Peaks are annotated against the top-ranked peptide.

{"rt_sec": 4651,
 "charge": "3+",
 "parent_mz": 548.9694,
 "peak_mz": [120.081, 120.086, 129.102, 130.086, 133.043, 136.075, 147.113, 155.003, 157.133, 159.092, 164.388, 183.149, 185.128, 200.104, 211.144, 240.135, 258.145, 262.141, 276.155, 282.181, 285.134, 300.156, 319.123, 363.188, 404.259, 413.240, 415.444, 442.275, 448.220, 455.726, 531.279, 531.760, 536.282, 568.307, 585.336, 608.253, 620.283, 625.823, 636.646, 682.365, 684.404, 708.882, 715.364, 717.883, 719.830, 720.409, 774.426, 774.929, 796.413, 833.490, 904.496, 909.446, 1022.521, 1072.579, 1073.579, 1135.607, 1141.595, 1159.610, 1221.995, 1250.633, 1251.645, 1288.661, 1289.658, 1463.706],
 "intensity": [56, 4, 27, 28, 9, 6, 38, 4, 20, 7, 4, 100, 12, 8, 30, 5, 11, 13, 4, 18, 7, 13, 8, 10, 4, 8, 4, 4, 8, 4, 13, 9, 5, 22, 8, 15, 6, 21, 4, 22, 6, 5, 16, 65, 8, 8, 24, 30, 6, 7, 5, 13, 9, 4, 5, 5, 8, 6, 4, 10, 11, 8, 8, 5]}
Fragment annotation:
  129.10 y1-H2O
  130.09 y1-NH3
  147.11 y1
  157.13 internal LA-CO
  183.15 a2
  185.13 internal LA
  211.14 b2
  258.15 y2-H2O
  276.16 y2
  282.18 b3
  300.16 internal AID
  363.19 y3
  413.24 internal LAID
  531.28 y5
  536.28 internal DLLH[Carbamidomethyl]
  568.31 y10(2+)
  625.82 y11(2+)
  682.37 y12(2+)
  708.88 y13-H2O(2+)
  715.36 y7
  717.88 y13(2+)
  774.43 y14(2+)
  774.93 y14(2+) iso1
  909.45 y8
  1022.52 y9
  1135.61 y10
  1250.63 y11
  1251.65 y11 iso1
What it could be:
- PLAIDLLH[Carbamidomethyl]PSPASEK - 90%
Chemical formula: C74H121N19O23
Calculated monoisotopic mass: 1643.8883 Da
Precursor error: -1.2 ppm
Intensity explained: 68%
Backbone bonds with an ion: 12 of 14
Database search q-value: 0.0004
Organism: Trichoplusia ni
Residues whose order the peaks leave open: P9-S10, P11-A12

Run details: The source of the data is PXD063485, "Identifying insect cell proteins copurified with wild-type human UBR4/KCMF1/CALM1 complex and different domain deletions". The biological source of the sample is Trichoplusia ni. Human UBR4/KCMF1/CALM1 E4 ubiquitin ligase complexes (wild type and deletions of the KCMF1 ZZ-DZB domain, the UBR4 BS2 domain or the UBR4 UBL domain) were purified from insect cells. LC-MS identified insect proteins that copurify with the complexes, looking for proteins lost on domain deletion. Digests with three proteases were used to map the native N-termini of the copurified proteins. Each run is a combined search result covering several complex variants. Sample conditions: strain: High Five cells; material: purified recombinant human UBR4/KCMF1/CALM1 complex with copurified insect proteins; extract: HisTrap affinity and size-exclusion purification. Protease: trypsin. How were the spectra acquired? On Orbitrap Exploris 480, using HCD.